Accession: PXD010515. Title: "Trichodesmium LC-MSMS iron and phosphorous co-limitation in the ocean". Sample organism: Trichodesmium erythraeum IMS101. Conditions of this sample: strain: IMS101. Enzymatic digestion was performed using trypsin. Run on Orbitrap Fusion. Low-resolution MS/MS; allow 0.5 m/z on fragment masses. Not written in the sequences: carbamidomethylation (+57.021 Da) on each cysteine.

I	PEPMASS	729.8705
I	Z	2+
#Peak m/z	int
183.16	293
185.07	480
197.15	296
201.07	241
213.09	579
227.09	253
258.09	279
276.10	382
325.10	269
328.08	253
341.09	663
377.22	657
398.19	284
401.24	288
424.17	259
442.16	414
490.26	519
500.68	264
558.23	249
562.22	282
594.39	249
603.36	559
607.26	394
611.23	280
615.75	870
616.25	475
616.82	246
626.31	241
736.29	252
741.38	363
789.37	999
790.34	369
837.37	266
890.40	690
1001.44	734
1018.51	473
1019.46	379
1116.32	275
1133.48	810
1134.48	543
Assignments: 201.07 is a2, 258.09 is y2-H2O, 276.10 is y2, 377.22 is y3, 424.17 is b4-NH3, 490.26 is y4, 558.23 is y10-H2O++, 603.36 is y5, 615.75 is y11++, 789.37 is y7, 790.34 is y7 iso1, 890.40 is y8, 1018.51 is y9, 1019.46 is y9 iso1, 1133.48 is y10, 1134.48 is y10 iso1
Peptide matches:
1. IDPDQTGEIITEK [almost certain, 99%]
Modifications: none
Formula: C62H103N15O25
Calculated mass: 1457.7250 Da
Precursor error: +1.0 ppm
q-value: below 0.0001
From protein: DUF6603 domain-containing protein (Tery_1092, Q116W6)